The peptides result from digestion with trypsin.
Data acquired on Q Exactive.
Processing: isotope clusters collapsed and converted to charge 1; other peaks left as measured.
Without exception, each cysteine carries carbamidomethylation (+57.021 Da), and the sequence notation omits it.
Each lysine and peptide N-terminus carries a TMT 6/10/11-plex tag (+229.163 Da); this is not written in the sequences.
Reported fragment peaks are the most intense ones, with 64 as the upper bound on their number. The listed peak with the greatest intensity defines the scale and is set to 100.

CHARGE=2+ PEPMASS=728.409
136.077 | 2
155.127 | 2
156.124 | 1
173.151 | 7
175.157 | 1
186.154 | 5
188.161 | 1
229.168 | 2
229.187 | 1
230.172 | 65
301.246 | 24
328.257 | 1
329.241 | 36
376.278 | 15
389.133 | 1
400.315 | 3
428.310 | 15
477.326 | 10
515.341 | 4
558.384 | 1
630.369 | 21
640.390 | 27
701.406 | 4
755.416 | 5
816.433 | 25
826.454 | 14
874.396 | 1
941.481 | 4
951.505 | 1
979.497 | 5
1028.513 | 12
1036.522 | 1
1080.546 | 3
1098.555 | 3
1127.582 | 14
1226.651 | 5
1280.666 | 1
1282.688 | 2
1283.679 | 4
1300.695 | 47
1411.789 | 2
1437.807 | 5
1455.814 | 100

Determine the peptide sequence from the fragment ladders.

Given a precursor m/z of 728.409 and a charge of 2+, the neutral mass equals 1454.803 Da.

y series, read from the C-terminus, starting from water plus a proton (19.018):
y1 376.278: +357.260 = K(+229.16)
y2 477.326: +101.048 = T
y3 640.390: +163.064 = Y
y4 755.416: +115.026 = D
y5 826.454: +71.038 = A
y6 941.481: +115.027 = D
y7 1028.513: +87.032 = S
y8 1127.582: +99.069 = V
MH+ exceeds the last y ion by 328.23, corresponding to V with the terminal +229.16

The b series goes from the N-terminus, and its starting value is a proton (1.007):
b1 329.241: +328.234 = V with the terminal +229.16
b2 428.310: +99.069 = V
b3 515.341: +87.031 = S
b4 630.369: +115.028 = D
b5 701.406: +71.037 = A
b6 816.433: +115.027 = D
b7 979.497: +163.064 = Y
b8 1080.546: +101.049 = T
Delta (MH+ - H2O - last b): 357.25 = K(+229.16)

The peptide VVSDADYTK is the match, with a theoretical mass of 1454.802 Da.

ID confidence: 99%
Marked peaks:
ion	m/z
imm(Y)	136.077
cleaved tag	230.172
a1	301.246
b1	329.241
y1	376.278
internal SDAD	389.133
a2	400.315
b2	428.310
y2	477.326
b3	515.341
b4	630.369
y3	640.390
b5	701.406
y4	755.416
b6	816.433
y5	826.454
y6	941.481
a7	951.505
b7	979.497
y7	1028.513
b8	1080.546
y8	1127.582
p	1455.814